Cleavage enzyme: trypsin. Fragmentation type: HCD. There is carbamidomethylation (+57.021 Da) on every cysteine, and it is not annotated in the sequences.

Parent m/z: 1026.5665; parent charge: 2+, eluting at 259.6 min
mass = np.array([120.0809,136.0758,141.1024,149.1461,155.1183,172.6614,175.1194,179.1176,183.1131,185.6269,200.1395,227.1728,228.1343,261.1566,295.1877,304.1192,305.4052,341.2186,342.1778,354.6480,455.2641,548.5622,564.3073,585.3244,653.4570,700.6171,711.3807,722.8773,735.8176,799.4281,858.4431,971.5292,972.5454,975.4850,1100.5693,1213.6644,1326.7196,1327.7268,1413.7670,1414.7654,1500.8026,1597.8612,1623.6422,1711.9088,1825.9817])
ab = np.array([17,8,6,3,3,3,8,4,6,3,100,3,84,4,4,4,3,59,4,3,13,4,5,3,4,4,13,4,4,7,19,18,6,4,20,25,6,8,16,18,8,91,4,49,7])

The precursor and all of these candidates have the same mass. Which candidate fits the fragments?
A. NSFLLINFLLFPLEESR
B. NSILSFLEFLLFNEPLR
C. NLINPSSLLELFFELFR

C: NLINPSSLLELFFELFR.

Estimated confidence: 99%
Peaks accounted for: 120.0809 Imm-F, 175.1194 y1, 200.1395 a2, 227.1728 internal LI, 228.1343 b2, 261.1566 internal LF, 341.2186 b3, 455.2641 b4, 564.3073 y4, 711.3807 y5, 799.4281 y13²⁺, 858.4431 y6, 971.5292 y7, 1100.5693 y8, 1213.6644 y9, 1326.7196 y10, 1327.7268 y10+i, 1413.7670 y11, 1414.7654 y11+i, 1500.8026 y12, 1597.8612 y13, 1711.9088 y14